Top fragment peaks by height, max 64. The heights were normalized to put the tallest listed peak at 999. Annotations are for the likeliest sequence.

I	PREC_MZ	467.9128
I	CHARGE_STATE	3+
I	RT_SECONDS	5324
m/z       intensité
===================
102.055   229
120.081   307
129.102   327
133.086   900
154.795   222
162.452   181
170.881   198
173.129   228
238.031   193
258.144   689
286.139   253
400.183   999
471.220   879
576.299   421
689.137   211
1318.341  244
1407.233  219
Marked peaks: 576.299 y(5), 286.139 b(2), 400.183 b(3), 471.220 b(4), 129.102 y(1)-H2O, 258.144 a(2), 102.055 imm E
Peptide matches:
- [Carbamidomethyl]-DLNAILEDLNSK, 40%

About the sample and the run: Experimental condition: organism: Helicobacter pylori. Protease: trypsin.